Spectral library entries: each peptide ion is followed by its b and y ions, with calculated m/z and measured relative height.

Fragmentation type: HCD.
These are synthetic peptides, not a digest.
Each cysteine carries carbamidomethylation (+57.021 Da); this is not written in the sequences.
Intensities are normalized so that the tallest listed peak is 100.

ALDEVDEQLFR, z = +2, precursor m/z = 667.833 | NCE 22
175.119	17	y(1)
185.128	37	b(2)
300.155	28	b(3)
322.187	32	y(2)
429.198	35	b(4)
435.271	16	y(3)
453.738	3	y(7)²⁺
518.259	1	y(8)²⁺
528.266	28	b(5)
563.330	15	y(4)
575.772	17	y(9)²⁺
632.314	7	y(10)²⁺
643.293	8	b(6)
692.373	19	y(5)
772.336	5	b(7)
807.400	100	y(6)
900.395	7	b(8)
906.468	50	y(7)
1013.479	11	b(9)
1035.510	21	y(8)
1150.537	69	y(9)
1160.547	5	b(10)

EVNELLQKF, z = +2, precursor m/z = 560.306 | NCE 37
166.086	19	y(1)
229.118	16	b(2)
294.181	100	y(2)
343.161	14	b(3)
422.240	24	y(3)
472.204	12	b(4)
535.324	33	y(4)
585.288	5	b(5)
648.408	20	y(5)
777.451	9	y(6)
891.493	20	y(7)
990.562	2	y(8)

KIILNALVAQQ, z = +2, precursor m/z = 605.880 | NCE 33
147.076	100	y(1)
242.186	6	b(2)
275.135	18	y(2)
327.221	6	b(6)²⁺
346.172	15	y(3)
355.270	11	b(3)
383.763	14	b(7)²⁺
433.297	11	b(8)²⁺
445.241	4	y(4)
468.354	7	b(4)
468.816	2	b(9)²⁺
558.325	1	y(5)
582.397	5	b(5)
653.434	34	b(6)
766.519	50	b(7)
865.587	49	b(8)
936.624	22	b(9)
969.573	1	y(9)
1064.683	10	b(10)
1082.657	2	y(10)

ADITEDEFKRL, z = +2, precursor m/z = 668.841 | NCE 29
132.102	8	y(1)
187.071	15	b(2)
288.203	13	y(2)
300.155	19	b(3)
401.203	23	b(4)
404.222	6	y(6)²⁺
416.298	9	y(3)
468.743	9	y(7)²⁺
519.267	73	y(8)²⁺
563.366	14	y(4)
575.809	76	y(9)²⁺
603.293	16	b(10)²⁺
633.322	26	y(10)²⁺
645.273	8	b(6)
692.409	30	y(5)
807.436	55	y(6)
936.479	64	y(7)
1037.526	100	y(8)
1150.610	14	y(9)

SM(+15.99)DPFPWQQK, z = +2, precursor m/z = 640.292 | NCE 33
147.113	7	y(1)
235.075	38	b(2)
275.171	7	y(2)
343.685	3	y(5)²⁺
350.102	39	b(3)
403.230	9	y(3)
417.219	2	y(6)²⁺
447.154	4	b(4)
465.745	3	y(7)²⁺
523.259	1	y(8)²⁺
589.309	10	y(4)
594.223	6	b(5)
686.362	100	y(5)
833.430	15	y(6)
930.483	64	y(7)
1045.510	23	y(8)

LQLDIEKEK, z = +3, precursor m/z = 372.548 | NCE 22
147.113	5	y(1)
242.150	25	b(2)
276.155	3	y(2)
323.692	17	y(5)²⁺
381.206	11	y(6)²⁺
404.250	9	y(3)
437.748	100	y(7)²⁺
470.261	6	b(4)
501.777	42	y(8)²⁺
533.293	17	y(4)
646.377	14	y(5)
761.404	19	y(6)
874.488	2	y(7)

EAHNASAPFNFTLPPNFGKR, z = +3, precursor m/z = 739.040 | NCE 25
338.146	4	b(3)
408.230	42	y(7)²⁺
452.189	2	b(4)
464.772	6	y(8)²⁺
515.296	4	y(9)²⁺
520.233	10	b(10)²⁺
523.226	4	b(5)
588.830	4	y(10)²⁺
593.767	13	b(11)²⁺
644.291	13	b(12)²⁺
681.295	12	b(7)
700.833	2	b(13)²⁺
718.399	8	y(6)
767.912	4	y(13)²⁺
815.452	100	y(7)
846.946	4	y(15)²⁺
882.465	4	y(16)²⁺
925.416	6	b(9)
928.536	13	y(8)
939.487	8	y(17)²⁺
1029.584	12	y(9)
1039.459	8	b(10)
1176.652	2	y(10)
1186.528	2	b(11)
1287.575	4	b(12)
1400.659	6	b(13)